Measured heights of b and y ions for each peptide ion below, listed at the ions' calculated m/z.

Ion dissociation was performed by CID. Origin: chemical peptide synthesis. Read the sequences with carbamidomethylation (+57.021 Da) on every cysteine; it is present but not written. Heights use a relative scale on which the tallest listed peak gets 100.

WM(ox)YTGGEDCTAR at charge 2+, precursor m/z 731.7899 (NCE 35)
<pre>
246.1561 ... 2% y2
334.1220 ... 31% b2
347.2037 ... 5% y3
376.1556 ... 1% y6++
433.1771 ... 6% y8++
483.7009 ... 1% y9++
497.1853 ... 12% b3
507.2344 ... 16% y4
565.2325 ... 2% y10++
598.2330 ... 8% b4
622.2614 ... 21% y5
638.7502 ... 8% y11++
655.2545 ... 4% b5
712.2759 ... 1% b6
751.3040 ... 8% y6
808.3254 ... 20% y7
841.3185 ... 3% b7
865.3469 ... 58% y8
956.3455 ... 6% b8
966.3945 ... 50% y9
1116.3761 ... 1% b9
1129.4579 ... 100% y10
1217.4238 ... 1% b10
1276.4933 ... 4% y11
1288.4609 ... 2% b11
</pre>

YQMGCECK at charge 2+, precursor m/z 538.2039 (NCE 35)
<pre>
292.1292 ... 38% b2
307.1435 ... 4% y2
327.1227 ... 1% y5++
392.6430 ... 1% y6++
423.1697 ... 7% b3
436.1860 ... 2% y3
456.6722 ... 4% y7++
480.1911 ... 1% b4
596.2167 ... 2% y4
640.2218 ... 1% b5
653.2382 ... 27% y5
769.2643 ... 3% b6
784.2786 ... 100% y6
912.3372 ... 2% y7
929.2950 ... 3% b7
</pre>

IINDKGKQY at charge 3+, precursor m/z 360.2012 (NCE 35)
<pre>
182.0812 ... 5% y1
227.1754 ... 7% b2
248.1317 ... 1% y4++
292.6738 ... 2% b5++
310.1397 ... 2% y2
312.1792 ... 6% y5++
341.2183 ... 1% b3
369.6927 ... 4% y6++
426.7141 ... 94% y7++
438.2347 ... 1% y3
456.2453 ... 1% b4
483.2562 ... 100% y8++
495.2562 ... 7% y4
623.3511 ... 1% y5
641.3617 ... 1% b6
769.4567 ... 1% b7
</pre>

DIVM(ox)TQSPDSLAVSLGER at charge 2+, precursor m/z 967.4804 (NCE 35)
<pre>
304.1616 ... 1% y2
328.1867 ... 2% b3
361.1830 ... 17% y3
466.2640 ... 1% y9++
474.2671 ... 10% y4
475.2221 ... 13% b4
561.2991 ... 100% y5
572.3038 ... 1% y11++
576.2698 ... 8% b5
660.3675 ... 29% y6
679.8492 ... 1% y13++
704.3284 ... 12% b6
730.3730 ... 2% y14++
731.4046 ... 38% y7
791.3604 ... 26% b7
803.8907 ... 25% y15++
844.4887 ... 19% y8
853.4249 ... 24% y16++
888.4131 ... 1% b8
909.9669 ... 2% y17++
931.5208 ... 14% y9
1003.4401 ... 2% b9
1046.5476 ... 7% y10
1090.4722 ... 4% b10
1143.6005 ... 92% y11
1203.5562 ... 14% b11
1230.6324 ... 78% y12
1274.5933 ... 12% b12
1358.6910 ... 16% y13
1373.6617 ... 49% b13
1459.7388 ... 18% y14
1460.6937 ... 14% b14
1573.7778 ... 9% b15
1606.7742 ... 3% y15
1630.7993 ... 2% b16
1705.8425 ... 1% y16
1759.8418 ... 4% b17
1818.9266 ... 1% y17
</pre>

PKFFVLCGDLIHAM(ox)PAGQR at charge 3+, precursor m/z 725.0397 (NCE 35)
<pre>
226.1550 ... 14% b2
303.1775 ... 1% y2
310.1837 ... 2% b5++
338.1658 ... 3% y6++
360.1990 ... 5% y3
373.2234 ... 22% b3
431.2361 ... 4% y4
442.2138 ... 21% y8++
475.2519 ... 2% b8++
498.7558 ... 6% y9++
520.2918 ... 12% b4
528.2889 ... 35% y5
532.7653 ... 9% b9++
555.2979 ... 24% y10++
589.3074 ... 5% b10++
612.8113 ... 13% y11++
619.3602 ... 33% b5
641.3221 ... 32% y12++
645.8494 ... 5% b11++
675.3243 ... 29% y6
714.3788 ... 21% b12++
732.4443 ... 7% b6
746.3614 ... 40% y7
749.8974 ... 14% b13++
777.8794 ... 100% y14++
823.4151 ... 20% b14++
827.4136 ... 51% y15++
871.9415 ... 1% b15++
883.4203 ... 38% y8
892.4750 ... 17% b7
907.4600 ... 5% b16++
935.9708 ... 2% b17++
949.4964 ... 5% b8
996.5043 ... 12% y9
1000.0001 ... 4% b18++
1038.5295 ... 2% y18++
1064.5233 ... 13% b9
1109.5884 ... 5% y10
1177.6074 ... 3% b10
1224.6154 ... 2% y11
1281.6368 ... 1% y12
1290.6915 ... 5% b11
1441.6675 ... 2% y13
</pre>

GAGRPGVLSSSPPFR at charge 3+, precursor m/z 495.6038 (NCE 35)
<pre>
175.1190 ... 1% y1
186.0873 ... 1% b3
210.1237 ... 1% y3++
258.6501 ... 19% y4++
298.1692 ... 2% b7++
302.1661 ... 8% y5++
322.1874 ... 1% y2
342.1884 ... 2% b4
345.6821 ... 4% y6++
354.7112 ... 39% b8++
389.1981 ... 10% y7++
398.2272 ... 36% b9++
419.2401 ... 8% y3
439.2412 ... 1% b5
441.7432 ... 23% b10++
445.7402 ... 7% y8++
485.2592 ... 98% b11++
495.2744 ... 1% y9++
496.2627 ... 1% b6
516.2929 ... 100% y4
533.7856 ... 4% b12++
572.3115 ... 2% y11++
582.3120 ... 1% b13++
595.3311 ... 8% b7
603.3250 ... 25% y5
650.3621 ... 14% y12++
655.8462 ... 2% b14++
678.8727 ... 8% y13++
690.3569 ... 17% y6
708.4152 ... 15% b8
714.3913 ... 1% y14++
777.3890 ... 13% y7
795.4471 ... 4% b9
882.4792 ... 2% b10
890.4730 ... 1% y8
969.5112 ... 5% b11
</pre>

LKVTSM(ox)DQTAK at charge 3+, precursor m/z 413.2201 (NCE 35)
<pre>
147.1128 ... 5% y1
218.1499 ... 2% y2
221.6548 ... 1% b4++
224.1317 ... 2% y4++
242.1863 ... 20% b2
265.1708 ... 1% b5++
281.6452 ... 4% y5++
319.1976 ... 14% y3
338.6885 ... 15% b6++
341.2547 ... 3% b3
355.1629 ... 29% y6++
396.2020 ... 9% b7++
398.6789 ... 32% y7++
442.3024 ... 11% b4
447.2562 ... 11% y4
449.2028 ... 11% y8++
460.2313 ... 3% b8++
498.7370 ... 53% y9++
510.7552 ... 4% b9++
529.3344 ... 9% b5
546.2737 ... 4% b10++
562.2831 ... 100% y5
562.7844 ... 100% y10++
676.3698 ... 2% b6
709.3185 ... 6% y6
791.3968 ... 1% b7
796.3505 ... 6% y7
897.3982 ... 1% y8
919.4553 ... 1% b8
996.4666 ... 1% y9
</pre>

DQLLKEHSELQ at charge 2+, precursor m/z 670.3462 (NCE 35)
<pre>
244.0928 ... 23% b2
260.1605 ... 15% y2
307.1506 ... 1% y5++
357.1768 ... 19% b3
364.2029 ... 1% b6++
389.2031 ... 2% y3
432.7323 ... 2% b7++
470.2609 ... 12% b4
476.2351 ... 9% y4
476.2484 ... 9% b8++
492.2614 ... 2% y8++
540.7697 ... 30% b9++
548.8035 ... 16% y9++
597.3117 ... 100% b10++
612.8328 ... 29% y10++
613.2940 ... 26% y5
727.3985 ... 9% b6
742.3366 ... 9% y6
864.4574 ... 21% b7
870.4316 ... 34% y7
951.4894 ... 13% b8
983.5156 ... 21% y8
1080.5320 ... 26% b9
1096.5997 ... 15% y9
1193.6161 ... 30% b10
</pre>

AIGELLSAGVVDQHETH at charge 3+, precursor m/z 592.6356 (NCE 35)
<pre>
185.1284 ... 2% b2
242.1499 ... 1% b3
257.1244 ... 1% y2
262.1166 ... 1% y4++
326.1459 ... 1% y5++
371.1925 ... 2% b4
383.6594 ... 1% y6++
386.1670 ... 1% y3
433.1936 ... 1% y7++
482.7278 ... 1% y8++
484.2766 ... 2% b5
511.2385 ... 3% y9++
523.2260 ... 1% y4
546.7571 ... 2% y10++
590.2731 ... 1% y11++
597.3607 ... 1% b6
646.8151 ... 7% y12++
651.2845 ... 1% y5
684.3926 ... 1% b7
703.3572 ... 7% y13++
755.4298 ... 1% b8
760.3912 ... 1% b15++
766.3115 ... 1% y6
767.8784 ... 2% y14++
796.3892 ... 100% y15++
810.9150 ... 1% b16++
812.4512 ... 1% b9
852.9312 ... 1% y16++
865.3799 ... 1% y7
911.5197 ... 1% b10
964.4483 ... 1% y8
1010.5881 ... 1% b11
1021.4697 ... 1% y9
1092.5068 ... 1% y10
1125.6150 ... 1% b12
1179.5389 ... 1% y11
1253.6736 ... 1% b13
1292.6229 ... 1% y12
</pre>

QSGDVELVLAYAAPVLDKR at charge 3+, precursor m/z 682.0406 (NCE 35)
<pre>
216.0979 ... 1% b2
266.1661 ... 1% y4++
273.1194 ... 1% b3
303.2139 ... 16% y2
364.2267 ... 6% y6++
388.1463 ... 1% b4
399.7452 ... 4% y7++
418.2408 ... 1% y3
435.2638 ... 2% y8++
487.2147 ... 1% b5
516.7955 ... 7% y9++
531.3250 ... 3% y4
552.3140 ... 11% y10++
608.8561 ... 25% y11++
616.2573 ... 3% b6
630.3933 ... 2% y5
658.3903 ... 29% y12++
714.9323 ... 45% y13++
727.4461 ... 25% y6
729.3414 ... 3% b7
779.4536 ... 100% y14++
798.4832 ... 12% y7
828.9878 ... 44% y15++
869.5203 ... 7% y8
886.5013 ... 7% y16++
915.0120 ... 14% y17++
941.4938 ... 1% b9
958.5280 ... 5% y18++
1012.5309 ... 1% b10
1032.5836 ... 5% y9
1103.6207 ... 3% y10
1175.5942 ... 1% b11
1216.7048 ... 1% y11
1246.6313 ... 1% b12
1317.6685 ... 1% b13
</pre>

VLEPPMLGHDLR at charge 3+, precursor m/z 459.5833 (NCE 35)
<pre>
175.1190 ... 1% y1
202.1186 ... 1% y3++
213.1598 ... 34% b2
270.6481 ... 1% y4++
288.2030 ... 9% y2
299.1588 ... 1% y5++
342.2024 ... 11% b3
355.7008 ... 1% y6++
403.2299 ... 12% y3
421.2211 ... 1% y7++
439.2551 ... 2% b4
469.7475 ... 6% y8++
487.7600 ... 1% b9++
518.2739 ... 59% y9++
536.3079 ... 1% b5
540.2889 ... 1% y4
545.2735 ... 3% b10++
582.7952 ... 100% y10++
597.3104 ... 1% y5
601.8156 ... 1% b11++
639.3372 ... 20% y11++
667.3484 ... 5% b6
710.3944 ... 1% y6
780.4324 ... 1% b7
938.4877 ... 1% y8
</pre>